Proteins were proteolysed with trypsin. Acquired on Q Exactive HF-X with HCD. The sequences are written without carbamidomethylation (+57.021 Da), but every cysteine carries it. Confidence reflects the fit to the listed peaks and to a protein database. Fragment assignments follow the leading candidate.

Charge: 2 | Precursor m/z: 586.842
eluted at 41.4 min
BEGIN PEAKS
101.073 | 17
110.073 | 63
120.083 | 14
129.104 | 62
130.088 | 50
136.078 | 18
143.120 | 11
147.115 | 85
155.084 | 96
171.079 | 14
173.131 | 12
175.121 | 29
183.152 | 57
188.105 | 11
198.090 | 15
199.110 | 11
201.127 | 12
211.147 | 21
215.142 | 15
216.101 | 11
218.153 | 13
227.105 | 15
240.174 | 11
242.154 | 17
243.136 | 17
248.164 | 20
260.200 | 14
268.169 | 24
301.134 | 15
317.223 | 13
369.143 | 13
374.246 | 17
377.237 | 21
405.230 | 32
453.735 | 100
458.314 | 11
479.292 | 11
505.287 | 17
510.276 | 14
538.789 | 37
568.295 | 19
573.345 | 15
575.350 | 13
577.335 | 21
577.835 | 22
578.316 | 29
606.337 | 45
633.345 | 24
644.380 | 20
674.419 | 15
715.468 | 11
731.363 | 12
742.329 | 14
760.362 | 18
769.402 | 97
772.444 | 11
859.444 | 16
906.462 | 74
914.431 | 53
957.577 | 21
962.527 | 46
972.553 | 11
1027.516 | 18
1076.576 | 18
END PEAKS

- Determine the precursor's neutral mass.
  1171.669 Da, obtained as 2 × (m/z − 1.00728).

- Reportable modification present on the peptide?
  None.

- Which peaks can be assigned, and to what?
  101.073 a_1; 129.104 y_1-H2O; 130.088 y_1-NH3; 147.115 y_1; 188.105 a_2; 198.090 b_2-H2O; 216.101 b_2; 248.164 y_2; 479.292 y_9²⁺; 575.350 y_5; 577.835 p-H2O²⁺; 674.419 y_6; 957.577 y_9

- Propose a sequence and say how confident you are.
  QSPSVVLVDTK
Conf.: strong, 90%
Further peaks fit a co-eluting peptide: FRDLTPEQQADVIAR/3 at m/z 586.98, with 175.121 y_1; 458.314 y_4; 573.345 y_5; 633.345 b_5; 644.380 y_6; 772.444 y_7; 859.444 b_7